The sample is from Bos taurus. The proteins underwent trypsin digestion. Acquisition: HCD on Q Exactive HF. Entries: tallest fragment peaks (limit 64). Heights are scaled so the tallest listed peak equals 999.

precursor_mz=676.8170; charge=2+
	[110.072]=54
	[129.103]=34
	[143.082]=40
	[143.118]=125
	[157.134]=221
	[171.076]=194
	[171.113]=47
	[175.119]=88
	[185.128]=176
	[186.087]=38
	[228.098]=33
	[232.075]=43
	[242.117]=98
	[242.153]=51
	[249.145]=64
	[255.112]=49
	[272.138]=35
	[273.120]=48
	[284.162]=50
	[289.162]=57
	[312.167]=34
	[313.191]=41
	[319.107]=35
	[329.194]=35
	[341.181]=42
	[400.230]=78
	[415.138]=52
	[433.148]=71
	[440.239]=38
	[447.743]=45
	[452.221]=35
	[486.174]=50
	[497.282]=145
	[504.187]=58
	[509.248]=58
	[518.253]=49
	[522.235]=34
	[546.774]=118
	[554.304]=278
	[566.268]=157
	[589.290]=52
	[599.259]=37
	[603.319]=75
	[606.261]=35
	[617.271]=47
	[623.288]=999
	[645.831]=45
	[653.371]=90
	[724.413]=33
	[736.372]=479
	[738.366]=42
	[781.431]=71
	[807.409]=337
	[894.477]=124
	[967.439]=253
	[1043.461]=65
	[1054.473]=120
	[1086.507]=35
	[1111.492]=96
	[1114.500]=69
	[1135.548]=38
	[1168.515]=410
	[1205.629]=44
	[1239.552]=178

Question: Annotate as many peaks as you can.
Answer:
623.288,y7
736.372,y8
1168.515,y13
807.409,y9
967.439,y10
157.134,a2
1239.552,y14
185.128,b2
566.268,y6
143.118,int IG-CO
1054.473,y11
1111.492,y12
175.119,y1
509.248,y5
289.162,y3
273.120,int AGGS
171.113,int IG
617.271,b7
232.075,int C(+57.02)A
186.087,int AGG
599.259,b7-H2O
272.138,y3-NH3
606.261,y7-NH3
319.107,int SC(+57.02)A
452.221,y4

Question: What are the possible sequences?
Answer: IAGGSC(+57.02)AIGGGYGGR
Est. probability: 99%

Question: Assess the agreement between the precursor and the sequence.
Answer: Theoretical m/z = 676.8224, thus error = -8.0 ppm.

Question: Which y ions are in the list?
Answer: y1, y3, y4, y5, y6, y7, y8, y9, y10, y11, y12, y13 and y14.

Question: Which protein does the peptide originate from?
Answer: KRT6A protein (KRT6A, A4FV94), residues 71 to 85 (other genes whose proteins hold it: 2).